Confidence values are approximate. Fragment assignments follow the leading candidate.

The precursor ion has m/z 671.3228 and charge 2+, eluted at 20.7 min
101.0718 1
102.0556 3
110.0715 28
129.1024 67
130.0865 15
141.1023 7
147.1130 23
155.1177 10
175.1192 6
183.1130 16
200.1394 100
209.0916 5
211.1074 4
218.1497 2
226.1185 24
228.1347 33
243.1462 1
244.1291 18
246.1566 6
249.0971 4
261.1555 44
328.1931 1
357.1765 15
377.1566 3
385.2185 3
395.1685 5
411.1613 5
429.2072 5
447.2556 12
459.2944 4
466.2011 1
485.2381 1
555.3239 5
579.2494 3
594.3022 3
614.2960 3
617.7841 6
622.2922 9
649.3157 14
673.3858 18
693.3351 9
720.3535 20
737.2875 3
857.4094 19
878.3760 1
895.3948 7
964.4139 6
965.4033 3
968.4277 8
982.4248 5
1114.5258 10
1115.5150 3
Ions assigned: {"101.0718": "imm(Q)", "102.0556": "imm(E)", "110.0715": "imm(H)", "129.1024": "y1-H2O", "130.0865": "y1-NH3", "147.1130": "y1", "200.1394": "a2", "211.1074": "b2-NH3", "228.1347": "b2", "243.1462": "y2-H2O", "244.1291": "y2-NH3", "261.1555": "y2", "357.1765": "b3", "377.1566": "internal EQH-H2O", "395.1685": "internal EQH", "411.1613": "internal HASD", "429.2072": "y8^2", "447.2556": "y4", "485.2381": "b4", "594.3022": "a5", "614.2960": "y11^2", "622.2922": "b5", "649.3157": "y6", "693.3351": "b6", "720.3535": "y7", "857.4094": "y8", "878.3760": "b8-NH3", "895.3948": "b8", "964.4139": "b9-H2O", "965.4033": "b9-NH3", "968.4277": "y9-NH3", "982.4248": "b9", "1114.5258": "y10"}
Top hit: NIEQHASDSVNK
Reliability: high
Close rivals: none
Modifications: none | Calculated monoisotopic mass: 1340.6321 Da | Bonds covered: 10 of 11 | Observed mass: 1340.631 Da

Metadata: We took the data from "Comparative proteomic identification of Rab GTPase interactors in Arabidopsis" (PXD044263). Sample source (organism): Arabidopsis thaliana. Conditions of this sample: strain: Col-0; material: roots; treatment: naphthyl acetic acid; dose: 5 µM; time: 3 days after treatment (17 days growth); medium: 0.3x Murashige and Skoog, 1% sucrose, liquid; extract: anti-GFP co-immunoprecipitation of crosslinked microsomes. Digestion: trypsin. Instrument | Q Exactive.